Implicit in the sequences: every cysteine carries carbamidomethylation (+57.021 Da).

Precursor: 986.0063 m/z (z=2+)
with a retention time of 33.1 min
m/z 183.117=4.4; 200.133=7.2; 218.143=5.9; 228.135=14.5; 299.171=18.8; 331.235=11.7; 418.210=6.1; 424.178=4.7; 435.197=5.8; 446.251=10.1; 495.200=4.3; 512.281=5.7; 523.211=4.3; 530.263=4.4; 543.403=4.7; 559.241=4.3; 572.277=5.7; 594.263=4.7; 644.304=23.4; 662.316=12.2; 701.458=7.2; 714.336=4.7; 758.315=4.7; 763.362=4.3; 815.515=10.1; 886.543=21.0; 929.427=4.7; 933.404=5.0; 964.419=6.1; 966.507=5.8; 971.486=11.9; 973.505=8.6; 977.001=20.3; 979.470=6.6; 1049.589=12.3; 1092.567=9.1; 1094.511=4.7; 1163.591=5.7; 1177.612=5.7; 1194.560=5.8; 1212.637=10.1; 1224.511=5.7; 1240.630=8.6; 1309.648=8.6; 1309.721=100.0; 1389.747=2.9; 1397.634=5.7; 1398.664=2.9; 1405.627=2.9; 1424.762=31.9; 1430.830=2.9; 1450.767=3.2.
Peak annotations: 200.133 (a2+), 218.143 (y2+), 228.135 (b2+), 299.171 (b3+), 331.235 (y3+), 446.251 (b4+), 530.263 (b5-NH3+), 543.403 (y5+), 644.304 (b6-H2O+), 662.316 (b6+), 701.458 (y7+), 815.515 (y8+), 886.543 (y9+), 977.001 (precursor-H2O++), 1049.589 (y10+), 1212.637 (y11+), 1309.721 (y12+), 1424.762 (y13+)
Shortlist: {"QVAFTDPYYANSALVIAK": 0.99}
Mods: none
Elemental formula: C92H139N21O27
Calculated mass: 1970.0149 Da
Precursor error: -8.6 ppm
Matched intensity: 64%
Backbone bonds with an ion: 13 of 17
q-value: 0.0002
Measured neutral mass: 1969.998 Da
Order taken from the database: Q1-V2, S12-A13, L14-V15, A17-K18

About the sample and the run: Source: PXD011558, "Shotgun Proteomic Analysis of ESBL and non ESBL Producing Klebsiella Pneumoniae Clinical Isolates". organism=Klebsiella pneumoniae subsp. pneumoniae KP5-1. Protease used: trypsin. Note that the instrument was TripleTOF 5600.